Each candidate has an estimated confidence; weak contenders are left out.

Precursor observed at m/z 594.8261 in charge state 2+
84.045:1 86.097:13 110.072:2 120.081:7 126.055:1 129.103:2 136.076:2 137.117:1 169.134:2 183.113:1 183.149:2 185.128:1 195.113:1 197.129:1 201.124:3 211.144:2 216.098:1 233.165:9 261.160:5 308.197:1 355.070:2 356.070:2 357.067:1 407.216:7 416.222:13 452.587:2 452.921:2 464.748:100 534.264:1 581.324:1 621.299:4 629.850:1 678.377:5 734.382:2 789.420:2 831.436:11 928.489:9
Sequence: LFPPISFRDP
Certainty: 99%
Modifications: none | Chemical formula: C58H85N13O14 | Calculated mass: 1187.6339 Da | Mass error: +3.2 ppm | Protein match: Phosphatidylinositol-3-phosphatase SAC1 (Sac1, Q9W0I6) | Position in protein: 583-592 | Species: Drosophila melanogaster | Observed mass: 1187.638 Da | Order not fixed by the main ion series: L1-F2, F7-P10
What each peak is: 86.097 Imm-L/I, 120.081 Imm-F, 183.113 internal IS-H2O, 183.149 internal PI-CO, 195.113 internal PP, 201.124 internal IS, 211.144 internal PI, 233.165 a2, 261.160 b2, 308.197 internal PPI, 407.216 y7-H2O^2+, 416.222 y7^2+, 464.748 y8^2+, 534.264 y4, 621.299 y5, 734.382 y6, 831.436 y7, 928.489 y8

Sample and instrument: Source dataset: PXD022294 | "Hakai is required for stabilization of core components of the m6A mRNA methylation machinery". The sample material stems from Drosophila melanogaster. The sample: strain: S2R+; material: cells; silac mix: Hakai knockdown (heavy) vs lacZ control knockdown (light), forward. Enzyme used for proteolysis: trypsin. Acquisition: HCD on Q Exactive Plus.